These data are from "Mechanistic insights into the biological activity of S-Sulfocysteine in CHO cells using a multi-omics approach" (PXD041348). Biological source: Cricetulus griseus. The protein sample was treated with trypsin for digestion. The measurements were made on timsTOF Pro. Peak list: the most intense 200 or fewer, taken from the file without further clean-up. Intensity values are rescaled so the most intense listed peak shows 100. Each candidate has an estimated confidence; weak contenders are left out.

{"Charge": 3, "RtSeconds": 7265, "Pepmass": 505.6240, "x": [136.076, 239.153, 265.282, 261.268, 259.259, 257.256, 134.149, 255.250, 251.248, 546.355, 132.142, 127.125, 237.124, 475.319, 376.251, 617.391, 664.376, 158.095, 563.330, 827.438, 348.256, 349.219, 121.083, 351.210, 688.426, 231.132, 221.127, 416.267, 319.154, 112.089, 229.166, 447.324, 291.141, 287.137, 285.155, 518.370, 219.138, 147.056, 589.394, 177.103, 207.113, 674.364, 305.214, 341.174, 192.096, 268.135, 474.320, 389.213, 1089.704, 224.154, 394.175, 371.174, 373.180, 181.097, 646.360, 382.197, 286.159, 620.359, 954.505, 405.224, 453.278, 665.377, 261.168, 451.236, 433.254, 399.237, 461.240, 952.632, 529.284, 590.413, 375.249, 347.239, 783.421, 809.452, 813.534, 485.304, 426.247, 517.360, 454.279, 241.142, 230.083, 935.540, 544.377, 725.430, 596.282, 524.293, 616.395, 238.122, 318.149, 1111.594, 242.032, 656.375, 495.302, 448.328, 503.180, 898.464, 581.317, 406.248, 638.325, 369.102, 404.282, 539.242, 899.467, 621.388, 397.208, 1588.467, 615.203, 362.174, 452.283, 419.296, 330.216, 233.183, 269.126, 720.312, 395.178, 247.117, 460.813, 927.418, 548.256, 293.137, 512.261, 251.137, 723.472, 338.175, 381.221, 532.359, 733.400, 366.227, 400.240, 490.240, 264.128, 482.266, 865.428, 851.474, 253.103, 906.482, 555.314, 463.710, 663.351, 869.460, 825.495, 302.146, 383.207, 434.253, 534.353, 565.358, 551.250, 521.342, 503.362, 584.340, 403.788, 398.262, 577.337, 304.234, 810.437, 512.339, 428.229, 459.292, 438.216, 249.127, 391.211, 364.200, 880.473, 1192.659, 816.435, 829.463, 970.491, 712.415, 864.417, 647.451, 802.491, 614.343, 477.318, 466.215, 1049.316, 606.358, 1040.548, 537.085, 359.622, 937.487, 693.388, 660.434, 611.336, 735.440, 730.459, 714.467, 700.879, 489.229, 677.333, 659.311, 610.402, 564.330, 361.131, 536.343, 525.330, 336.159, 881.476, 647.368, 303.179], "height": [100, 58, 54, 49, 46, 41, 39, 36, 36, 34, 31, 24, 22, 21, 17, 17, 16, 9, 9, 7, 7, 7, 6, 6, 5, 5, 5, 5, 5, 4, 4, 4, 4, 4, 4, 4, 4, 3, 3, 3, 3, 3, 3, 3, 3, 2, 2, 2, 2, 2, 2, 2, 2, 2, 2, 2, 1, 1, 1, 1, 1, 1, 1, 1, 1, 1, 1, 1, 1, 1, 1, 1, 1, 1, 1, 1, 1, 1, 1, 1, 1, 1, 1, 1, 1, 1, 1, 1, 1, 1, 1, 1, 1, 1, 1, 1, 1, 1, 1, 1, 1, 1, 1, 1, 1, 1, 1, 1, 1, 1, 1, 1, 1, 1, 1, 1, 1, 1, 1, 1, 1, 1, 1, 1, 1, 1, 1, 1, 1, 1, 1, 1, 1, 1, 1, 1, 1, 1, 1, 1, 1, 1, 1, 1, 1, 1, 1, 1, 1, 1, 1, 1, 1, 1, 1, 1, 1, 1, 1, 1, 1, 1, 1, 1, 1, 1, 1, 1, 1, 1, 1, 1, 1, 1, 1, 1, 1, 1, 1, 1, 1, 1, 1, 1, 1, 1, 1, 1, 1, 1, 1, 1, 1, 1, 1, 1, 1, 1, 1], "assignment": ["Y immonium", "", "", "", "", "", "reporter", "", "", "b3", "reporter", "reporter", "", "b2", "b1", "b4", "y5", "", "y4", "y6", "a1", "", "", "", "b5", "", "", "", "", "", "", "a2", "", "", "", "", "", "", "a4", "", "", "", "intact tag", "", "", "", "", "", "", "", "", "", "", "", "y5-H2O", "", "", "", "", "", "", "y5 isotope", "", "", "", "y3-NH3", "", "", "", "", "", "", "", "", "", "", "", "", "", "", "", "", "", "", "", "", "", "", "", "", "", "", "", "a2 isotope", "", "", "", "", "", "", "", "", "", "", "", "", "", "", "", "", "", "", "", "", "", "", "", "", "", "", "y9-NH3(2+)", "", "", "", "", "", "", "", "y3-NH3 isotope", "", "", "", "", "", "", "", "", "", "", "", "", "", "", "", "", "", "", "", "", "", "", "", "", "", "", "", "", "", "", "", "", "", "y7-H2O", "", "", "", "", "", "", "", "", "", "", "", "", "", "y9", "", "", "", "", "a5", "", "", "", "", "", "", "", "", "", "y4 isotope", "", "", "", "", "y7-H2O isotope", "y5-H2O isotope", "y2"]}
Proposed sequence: (tmtpro)-AVAAAYTFLQR
How sure: 99%
Mods: a TMTpro tag on the N-terminus
Precursor error: -5.0 ppm
Matched intensity: 40%
Backbone bonds with an ion: 8 of 10
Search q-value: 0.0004
Precursor neutral mass: 1513.850 Da
Order not fixed by the main ion series: F8-L9, Q10-R11